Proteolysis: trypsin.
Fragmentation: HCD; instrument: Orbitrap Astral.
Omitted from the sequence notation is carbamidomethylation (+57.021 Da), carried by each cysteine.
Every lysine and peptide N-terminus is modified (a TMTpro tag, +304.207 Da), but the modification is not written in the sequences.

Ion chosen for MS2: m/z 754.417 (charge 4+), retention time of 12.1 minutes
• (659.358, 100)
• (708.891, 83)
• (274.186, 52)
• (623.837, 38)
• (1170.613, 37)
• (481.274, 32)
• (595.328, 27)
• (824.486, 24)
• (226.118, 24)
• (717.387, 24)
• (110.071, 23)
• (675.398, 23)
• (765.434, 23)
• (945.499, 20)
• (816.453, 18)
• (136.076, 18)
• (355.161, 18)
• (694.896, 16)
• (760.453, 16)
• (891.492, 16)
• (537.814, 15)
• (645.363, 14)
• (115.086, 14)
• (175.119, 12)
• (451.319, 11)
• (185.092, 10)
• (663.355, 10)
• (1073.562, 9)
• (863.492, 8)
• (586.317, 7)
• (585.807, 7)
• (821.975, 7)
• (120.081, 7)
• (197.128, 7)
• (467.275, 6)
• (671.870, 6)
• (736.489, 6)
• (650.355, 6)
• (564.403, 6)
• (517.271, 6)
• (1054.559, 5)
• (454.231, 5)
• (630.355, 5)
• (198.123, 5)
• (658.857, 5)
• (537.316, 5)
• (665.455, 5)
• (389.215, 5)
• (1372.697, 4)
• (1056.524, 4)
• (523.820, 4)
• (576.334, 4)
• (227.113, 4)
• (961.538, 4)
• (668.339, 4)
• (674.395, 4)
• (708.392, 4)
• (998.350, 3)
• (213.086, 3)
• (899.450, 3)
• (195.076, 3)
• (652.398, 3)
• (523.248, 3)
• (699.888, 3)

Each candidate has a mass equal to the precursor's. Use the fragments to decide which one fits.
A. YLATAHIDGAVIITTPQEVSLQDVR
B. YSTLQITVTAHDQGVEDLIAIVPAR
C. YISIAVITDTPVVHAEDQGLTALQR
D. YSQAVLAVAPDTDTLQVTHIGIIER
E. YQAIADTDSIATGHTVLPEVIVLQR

A; YLATAHIDGAVIITTPQEVSLQDVR. Ion types: b and y; matched: 23 for A, 1 for B, 1 for C, 1 for D and 1 for E.

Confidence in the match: 99%
Peaks accounted for: 659.358 [b10^2]; 708.891 [b11^2]; 274.186 [y2]; 623.837 [b9^2]; 1170.613 [y10]; 481.274 [b6^2]; 595.328 [b8^2]; 824.486 [b5]; 226.118 [PQ internal]; 717.387 [y6]; 110.071 [imm. H]; 765.434 [b12^2]; 945.499 [y8]; 816.453 [y7]; 136.076 [imm. Y]; 355.161 [PQE internal]; 537.814 [b7^2]; 175.119 [y1]; 1073.562 [y9]; 863.492 [b14-H2O^2]; 586.317 [b8-H2O^2]; 585.807 [y10^2]; 821.975 [b13^2]; 650.355 [b10-H2O^2]; 517.271 [y4]; 454.231 [PQEV internal]; 630.355 [y5]; 198.123 [PQ-CO internal]; 389.215 [y3]; 1372.697 [y12]; 1056.524 [y9-NH3]; 961.538 [b6]; 652.398 [b3]; 699.888 [b11-H2O^2]